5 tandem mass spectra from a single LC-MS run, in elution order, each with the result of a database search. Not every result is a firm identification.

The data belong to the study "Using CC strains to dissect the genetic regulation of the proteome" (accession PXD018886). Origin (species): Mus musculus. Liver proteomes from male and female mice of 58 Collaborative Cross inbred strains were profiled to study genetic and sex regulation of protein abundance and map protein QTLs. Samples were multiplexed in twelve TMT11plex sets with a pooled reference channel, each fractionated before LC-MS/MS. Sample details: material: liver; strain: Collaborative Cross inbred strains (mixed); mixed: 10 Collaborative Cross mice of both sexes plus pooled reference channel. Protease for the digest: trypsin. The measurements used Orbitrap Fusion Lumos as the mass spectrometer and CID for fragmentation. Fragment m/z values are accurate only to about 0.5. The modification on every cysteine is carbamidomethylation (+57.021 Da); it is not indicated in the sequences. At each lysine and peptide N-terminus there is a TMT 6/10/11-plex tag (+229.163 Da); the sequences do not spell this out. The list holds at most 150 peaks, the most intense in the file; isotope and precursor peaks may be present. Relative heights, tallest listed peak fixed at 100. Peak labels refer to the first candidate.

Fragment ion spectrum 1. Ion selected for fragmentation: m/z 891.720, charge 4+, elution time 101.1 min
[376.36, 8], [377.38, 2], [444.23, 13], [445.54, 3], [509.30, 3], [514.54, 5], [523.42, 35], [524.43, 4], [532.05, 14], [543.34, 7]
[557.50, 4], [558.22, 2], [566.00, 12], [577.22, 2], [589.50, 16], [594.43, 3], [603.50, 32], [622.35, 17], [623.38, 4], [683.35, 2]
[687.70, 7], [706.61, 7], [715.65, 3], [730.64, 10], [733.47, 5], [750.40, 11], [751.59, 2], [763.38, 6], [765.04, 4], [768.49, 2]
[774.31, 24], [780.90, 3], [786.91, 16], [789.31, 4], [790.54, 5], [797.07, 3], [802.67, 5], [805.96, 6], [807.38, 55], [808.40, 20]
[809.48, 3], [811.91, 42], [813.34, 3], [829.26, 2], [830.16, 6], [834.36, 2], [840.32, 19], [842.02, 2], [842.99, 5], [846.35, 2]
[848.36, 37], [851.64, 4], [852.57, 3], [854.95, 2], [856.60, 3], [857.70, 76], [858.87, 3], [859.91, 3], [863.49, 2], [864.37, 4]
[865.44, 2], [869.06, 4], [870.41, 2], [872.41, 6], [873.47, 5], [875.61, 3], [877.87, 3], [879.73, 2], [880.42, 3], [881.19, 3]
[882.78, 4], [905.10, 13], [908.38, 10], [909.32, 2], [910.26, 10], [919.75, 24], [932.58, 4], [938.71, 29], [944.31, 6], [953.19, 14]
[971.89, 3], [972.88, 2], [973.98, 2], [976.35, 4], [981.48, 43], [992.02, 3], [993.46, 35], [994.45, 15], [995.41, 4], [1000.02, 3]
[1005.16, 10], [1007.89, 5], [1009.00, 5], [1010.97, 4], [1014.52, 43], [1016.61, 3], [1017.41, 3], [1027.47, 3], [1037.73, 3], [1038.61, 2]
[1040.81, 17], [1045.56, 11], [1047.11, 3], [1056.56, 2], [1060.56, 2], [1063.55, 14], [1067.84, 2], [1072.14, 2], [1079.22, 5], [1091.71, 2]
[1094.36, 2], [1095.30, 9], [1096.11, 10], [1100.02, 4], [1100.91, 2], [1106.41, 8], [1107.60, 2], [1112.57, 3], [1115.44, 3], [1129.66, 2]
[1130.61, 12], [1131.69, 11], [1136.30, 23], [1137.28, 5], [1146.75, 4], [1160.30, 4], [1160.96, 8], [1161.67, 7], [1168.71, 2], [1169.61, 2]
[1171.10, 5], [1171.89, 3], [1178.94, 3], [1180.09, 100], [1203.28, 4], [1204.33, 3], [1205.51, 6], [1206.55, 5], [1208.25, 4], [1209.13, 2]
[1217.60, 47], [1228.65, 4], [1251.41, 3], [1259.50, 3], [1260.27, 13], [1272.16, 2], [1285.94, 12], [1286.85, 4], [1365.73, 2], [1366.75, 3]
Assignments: none
Top hit: none found

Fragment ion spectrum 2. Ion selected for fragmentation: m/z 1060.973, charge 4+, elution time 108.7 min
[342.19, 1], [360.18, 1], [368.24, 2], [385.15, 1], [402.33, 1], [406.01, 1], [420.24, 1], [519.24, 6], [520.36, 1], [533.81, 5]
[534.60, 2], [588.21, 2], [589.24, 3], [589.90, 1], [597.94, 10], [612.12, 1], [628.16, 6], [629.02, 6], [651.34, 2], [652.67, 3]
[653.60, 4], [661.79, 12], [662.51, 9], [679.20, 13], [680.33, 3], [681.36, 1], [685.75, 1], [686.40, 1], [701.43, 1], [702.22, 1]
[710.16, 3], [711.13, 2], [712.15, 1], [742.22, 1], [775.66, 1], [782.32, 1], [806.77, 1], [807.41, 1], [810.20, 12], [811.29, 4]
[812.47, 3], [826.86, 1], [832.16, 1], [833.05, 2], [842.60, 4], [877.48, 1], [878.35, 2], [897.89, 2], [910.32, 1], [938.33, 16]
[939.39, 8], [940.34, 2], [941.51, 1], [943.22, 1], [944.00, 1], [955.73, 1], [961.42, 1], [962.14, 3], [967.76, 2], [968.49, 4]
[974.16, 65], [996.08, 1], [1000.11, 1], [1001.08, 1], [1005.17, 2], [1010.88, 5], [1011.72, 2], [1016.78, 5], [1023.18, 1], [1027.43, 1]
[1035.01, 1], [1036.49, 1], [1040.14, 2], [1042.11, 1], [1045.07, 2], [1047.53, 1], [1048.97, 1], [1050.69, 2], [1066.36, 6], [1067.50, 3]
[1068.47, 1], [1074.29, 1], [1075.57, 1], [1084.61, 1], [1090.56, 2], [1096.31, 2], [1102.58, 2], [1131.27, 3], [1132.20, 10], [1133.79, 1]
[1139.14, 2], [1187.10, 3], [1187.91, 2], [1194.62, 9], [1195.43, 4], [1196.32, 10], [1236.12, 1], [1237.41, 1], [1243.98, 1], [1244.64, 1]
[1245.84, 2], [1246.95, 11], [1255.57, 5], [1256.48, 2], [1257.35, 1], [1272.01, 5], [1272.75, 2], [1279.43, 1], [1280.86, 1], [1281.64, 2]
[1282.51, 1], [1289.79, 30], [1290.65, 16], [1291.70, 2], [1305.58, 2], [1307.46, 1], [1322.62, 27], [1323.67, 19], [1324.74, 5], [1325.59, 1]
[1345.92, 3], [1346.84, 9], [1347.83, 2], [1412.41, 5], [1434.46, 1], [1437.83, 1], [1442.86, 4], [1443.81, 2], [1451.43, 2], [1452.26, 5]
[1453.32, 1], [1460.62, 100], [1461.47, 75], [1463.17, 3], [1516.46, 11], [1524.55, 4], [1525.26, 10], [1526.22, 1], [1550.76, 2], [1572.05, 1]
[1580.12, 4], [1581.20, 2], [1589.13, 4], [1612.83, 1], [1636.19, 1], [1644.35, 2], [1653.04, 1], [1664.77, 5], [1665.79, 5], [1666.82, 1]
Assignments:
* 519.24 = b3
* 520.36 = b3 isotope
* 597.94 = b8^2+
* 661.79 = b9^2+ or y17-NH3^3+
* 679.20 = b4
* 680.33 = b4 isotope
* 810.20 = b5
* 811.29 = b5 isotope
* 938.33 = b6
* 939.39 = b6 isotope
* 974.16 = y25^3+
* 1066.36 = b7
* 1067.50 = b7 isotope
* 1194.62 = b8
* 1255.57 = y10
* 1256.48 = y10 isotope
* 1289.79 = y22^2+
* 1322.62 = b9
* 1323.67 = b9 isotope
* 1460.62 = y25^2+
* 1664.77 = b27^2+
Top hit: GTMCMQQQQPMLSTQDFNMAAEIDPMNSDVYHHR
Posterior probability: 0.99
Modified residues: only the fixed ones; Theoretical neutral mass: 4239.8566 Da; Matched intensity: 48%; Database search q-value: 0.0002

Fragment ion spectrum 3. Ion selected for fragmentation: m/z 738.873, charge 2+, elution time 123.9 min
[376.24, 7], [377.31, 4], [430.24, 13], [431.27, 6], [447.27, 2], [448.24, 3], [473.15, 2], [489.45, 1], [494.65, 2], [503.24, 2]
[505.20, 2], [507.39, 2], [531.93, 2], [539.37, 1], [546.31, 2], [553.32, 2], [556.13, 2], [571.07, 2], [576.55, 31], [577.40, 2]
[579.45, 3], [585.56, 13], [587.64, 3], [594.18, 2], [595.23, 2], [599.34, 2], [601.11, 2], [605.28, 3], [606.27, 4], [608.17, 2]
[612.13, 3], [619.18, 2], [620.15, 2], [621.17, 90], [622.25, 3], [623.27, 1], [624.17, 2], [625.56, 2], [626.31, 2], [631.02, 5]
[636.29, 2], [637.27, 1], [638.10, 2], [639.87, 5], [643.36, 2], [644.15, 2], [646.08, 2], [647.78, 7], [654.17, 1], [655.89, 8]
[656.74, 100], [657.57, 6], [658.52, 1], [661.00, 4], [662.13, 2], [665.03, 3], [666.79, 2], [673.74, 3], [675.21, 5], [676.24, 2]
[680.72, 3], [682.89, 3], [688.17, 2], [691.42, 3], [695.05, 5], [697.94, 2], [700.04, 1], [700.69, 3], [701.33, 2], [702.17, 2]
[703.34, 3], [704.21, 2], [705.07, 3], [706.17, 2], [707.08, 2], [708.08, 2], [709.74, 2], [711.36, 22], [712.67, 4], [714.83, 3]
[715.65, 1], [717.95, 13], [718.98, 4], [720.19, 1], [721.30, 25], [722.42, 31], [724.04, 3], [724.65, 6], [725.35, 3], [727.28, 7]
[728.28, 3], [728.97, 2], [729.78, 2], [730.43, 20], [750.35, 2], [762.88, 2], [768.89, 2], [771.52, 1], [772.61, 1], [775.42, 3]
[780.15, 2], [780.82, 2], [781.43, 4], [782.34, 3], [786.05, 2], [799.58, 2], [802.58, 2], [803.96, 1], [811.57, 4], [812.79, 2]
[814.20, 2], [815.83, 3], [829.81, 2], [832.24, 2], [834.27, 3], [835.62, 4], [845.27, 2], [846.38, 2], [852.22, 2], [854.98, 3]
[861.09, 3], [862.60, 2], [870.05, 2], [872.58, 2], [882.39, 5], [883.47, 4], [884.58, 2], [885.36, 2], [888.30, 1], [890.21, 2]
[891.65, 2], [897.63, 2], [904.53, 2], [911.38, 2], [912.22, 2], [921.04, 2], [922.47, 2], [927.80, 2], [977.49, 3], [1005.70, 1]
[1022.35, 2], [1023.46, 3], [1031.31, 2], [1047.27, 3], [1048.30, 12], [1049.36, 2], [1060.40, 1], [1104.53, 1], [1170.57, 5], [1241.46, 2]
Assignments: none
Top hit: not identified

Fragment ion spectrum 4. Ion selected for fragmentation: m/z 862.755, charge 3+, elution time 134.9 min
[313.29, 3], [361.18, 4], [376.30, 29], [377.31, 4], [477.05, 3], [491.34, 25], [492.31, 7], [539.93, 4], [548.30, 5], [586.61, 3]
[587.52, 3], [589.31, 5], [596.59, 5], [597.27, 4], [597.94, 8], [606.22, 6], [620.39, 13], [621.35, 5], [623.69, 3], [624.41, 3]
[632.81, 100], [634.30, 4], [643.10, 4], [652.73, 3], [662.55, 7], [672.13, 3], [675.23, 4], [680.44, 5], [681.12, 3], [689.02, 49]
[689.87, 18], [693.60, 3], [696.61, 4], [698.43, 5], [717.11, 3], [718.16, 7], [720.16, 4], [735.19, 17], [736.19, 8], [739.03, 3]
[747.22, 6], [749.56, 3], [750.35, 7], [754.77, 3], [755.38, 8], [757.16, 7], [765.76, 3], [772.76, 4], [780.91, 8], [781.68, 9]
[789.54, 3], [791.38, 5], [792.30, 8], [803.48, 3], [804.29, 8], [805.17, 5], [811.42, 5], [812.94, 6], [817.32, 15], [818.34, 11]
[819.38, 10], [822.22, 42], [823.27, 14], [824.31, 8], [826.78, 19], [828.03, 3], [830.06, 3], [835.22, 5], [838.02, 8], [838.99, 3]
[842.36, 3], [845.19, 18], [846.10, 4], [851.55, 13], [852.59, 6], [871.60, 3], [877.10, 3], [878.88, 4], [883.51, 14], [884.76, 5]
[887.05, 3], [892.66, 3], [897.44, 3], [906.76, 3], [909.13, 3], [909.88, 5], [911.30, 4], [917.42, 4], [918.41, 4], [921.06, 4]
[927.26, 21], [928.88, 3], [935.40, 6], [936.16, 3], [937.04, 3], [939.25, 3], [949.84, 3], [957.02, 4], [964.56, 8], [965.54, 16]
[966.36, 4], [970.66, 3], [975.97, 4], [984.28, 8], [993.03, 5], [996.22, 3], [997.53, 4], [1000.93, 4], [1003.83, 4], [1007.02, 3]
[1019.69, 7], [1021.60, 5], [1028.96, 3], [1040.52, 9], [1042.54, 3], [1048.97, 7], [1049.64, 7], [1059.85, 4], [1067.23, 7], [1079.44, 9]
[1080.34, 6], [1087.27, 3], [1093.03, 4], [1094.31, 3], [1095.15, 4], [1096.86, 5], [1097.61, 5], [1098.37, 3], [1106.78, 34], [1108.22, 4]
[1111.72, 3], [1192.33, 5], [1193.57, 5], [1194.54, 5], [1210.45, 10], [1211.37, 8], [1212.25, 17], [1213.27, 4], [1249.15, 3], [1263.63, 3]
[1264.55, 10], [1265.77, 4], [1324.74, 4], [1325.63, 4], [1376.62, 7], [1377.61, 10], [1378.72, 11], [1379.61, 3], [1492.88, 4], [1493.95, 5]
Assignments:
* 361.18 = b1
* 376.30 = y1
* 377.31 = y1 isotope
* 491.34 = y2
* 492.31 = y2 isotope
* 589.31 = b3
* 620.39 = y3
* 621.35 = y3 isotope
* 632.81 = b9^2+
* 689.02 = b10^2+
* 735.19 = y4
* 736.19 = y4 isotope
* 804.29 = y5-H2O
* 805.17 = y5-H2O isotope
* 817.32 = b5
* 822.22 = y5
* 823.27 = y5 isotope
* 826.78 = b12^2+
* 935.40 = y6
* 964.56 = b6
* 984.28 = b15^2+
* 1210.45 = y8
* 1211.37 = y8 isotope
* 1263.63 = b9
* 1377.61 = y10-NH3
Top hit: MVEEVFNNAIDCLSDEDK
Posterior probability: 0.99
Modified residues: only the fixed ones; Theoretical neutral mass: 2585.2395 Da; Matched intensity: 38%; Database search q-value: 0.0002

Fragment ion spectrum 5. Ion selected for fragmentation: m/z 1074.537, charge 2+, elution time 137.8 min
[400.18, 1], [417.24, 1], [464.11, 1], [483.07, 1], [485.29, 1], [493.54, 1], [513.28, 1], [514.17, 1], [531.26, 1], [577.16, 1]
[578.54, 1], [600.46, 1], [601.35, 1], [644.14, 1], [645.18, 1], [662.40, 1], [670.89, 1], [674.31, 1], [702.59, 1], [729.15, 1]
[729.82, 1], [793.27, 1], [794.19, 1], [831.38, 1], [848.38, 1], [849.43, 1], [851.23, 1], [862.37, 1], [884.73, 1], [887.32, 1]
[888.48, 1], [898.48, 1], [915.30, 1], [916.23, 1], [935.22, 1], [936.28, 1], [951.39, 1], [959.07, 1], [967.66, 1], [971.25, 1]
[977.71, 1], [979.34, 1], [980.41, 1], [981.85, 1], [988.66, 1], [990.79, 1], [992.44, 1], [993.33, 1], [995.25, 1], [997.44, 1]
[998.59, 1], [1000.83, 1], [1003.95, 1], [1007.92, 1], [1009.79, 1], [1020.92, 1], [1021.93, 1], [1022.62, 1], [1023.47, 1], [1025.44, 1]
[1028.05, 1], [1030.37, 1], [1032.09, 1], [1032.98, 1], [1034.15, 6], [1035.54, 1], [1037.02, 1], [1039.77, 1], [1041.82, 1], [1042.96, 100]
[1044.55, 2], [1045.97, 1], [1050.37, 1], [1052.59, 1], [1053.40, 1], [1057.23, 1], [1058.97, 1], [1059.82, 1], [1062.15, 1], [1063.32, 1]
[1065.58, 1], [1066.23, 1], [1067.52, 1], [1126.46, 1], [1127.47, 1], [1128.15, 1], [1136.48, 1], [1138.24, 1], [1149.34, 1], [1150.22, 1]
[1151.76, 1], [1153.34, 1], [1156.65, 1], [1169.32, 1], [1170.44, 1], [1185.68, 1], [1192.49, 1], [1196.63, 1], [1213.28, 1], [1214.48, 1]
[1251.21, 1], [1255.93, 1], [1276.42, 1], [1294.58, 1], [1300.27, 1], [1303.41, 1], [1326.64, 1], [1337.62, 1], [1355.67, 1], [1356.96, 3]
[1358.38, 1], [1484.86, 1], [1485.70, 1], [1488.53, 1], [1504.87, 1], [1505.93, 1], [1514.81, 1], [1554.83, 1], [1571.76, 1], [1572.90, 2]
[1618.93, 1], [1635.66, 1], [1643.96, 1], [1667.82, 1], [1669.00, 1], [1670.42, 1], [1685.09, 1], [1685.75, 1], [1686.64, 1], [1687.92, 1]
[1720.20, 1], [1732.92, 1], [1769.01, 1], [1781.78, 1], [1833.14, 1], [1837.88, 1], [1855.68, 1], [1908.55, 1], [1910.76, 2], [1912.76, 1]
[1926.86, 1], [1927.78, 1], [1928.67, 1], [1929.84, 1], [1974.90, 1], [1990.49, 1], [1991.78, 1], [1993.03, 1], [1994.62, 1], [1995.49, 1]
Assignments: none
Top hit: SM(ox)LSEWFSSGFLNLER
Posterior probability: 0.60